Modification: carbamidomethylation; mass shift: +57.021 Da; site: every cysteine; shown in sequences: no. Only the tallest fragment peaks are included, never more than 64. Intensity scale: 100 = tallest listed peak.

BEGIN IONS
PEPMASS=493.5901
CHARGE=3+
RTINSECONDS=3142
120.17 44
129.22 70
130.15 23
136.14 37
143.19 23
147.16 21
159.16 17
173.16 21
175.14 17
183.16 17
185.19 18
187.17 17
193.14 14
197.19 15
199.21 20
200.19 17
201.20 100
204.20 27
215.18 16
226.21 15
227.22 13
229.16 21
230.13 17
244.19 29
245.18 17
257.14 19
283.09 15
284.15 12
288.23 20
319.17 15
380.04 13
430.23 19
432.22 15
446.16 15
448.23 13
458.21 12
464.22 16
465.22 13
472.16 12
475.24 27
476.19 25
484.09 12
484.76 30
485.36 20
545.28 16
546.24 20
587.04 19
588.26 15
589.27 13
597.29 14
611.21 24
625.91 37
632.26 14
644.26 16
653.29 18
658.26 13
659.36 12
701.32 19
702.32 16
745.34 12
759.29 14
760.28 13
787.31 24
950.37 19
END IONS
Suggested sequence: DLGDKYGALNIDGK, probability 0.99
Modifications: none; Formula: C64H103N17O23; Theoretical neutral mass: 1477.7413 Da; Explained intensity: 32%; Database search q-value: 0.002
Peak identities: 147.16 (y1), 204.20 (y2), 319.17 (y3), 432.22 (y4), 546.24 (y5), 787.31 (y8), 950.37 (y9), 597.29 (y11++), 625.91 (y12++), 229.16 (b2), 129.22 (y1-H2O), 201.20 (a2), 136.14 (imm Y)

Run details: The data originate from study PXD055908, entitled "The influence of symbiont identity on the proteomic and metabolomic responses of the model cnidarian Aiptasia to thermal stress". Derived from Exaiptasia diaphana. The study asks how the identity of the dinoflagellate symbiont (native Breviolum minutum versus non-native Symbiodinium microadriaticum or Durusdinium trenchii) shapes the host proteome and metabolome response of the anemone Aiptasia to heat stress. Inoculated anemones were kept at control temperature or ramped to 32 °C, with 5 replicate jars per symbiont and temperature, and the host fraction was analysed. Experimental condition: material: host tissue fraction (symbionts removed). Digest: trypsin. The mass spectrometer used was Orbitrap Fusion Lumos, with HCD as the fragmentation method. Fragments were measured at unit resolution, so match them within 0.5 m/z.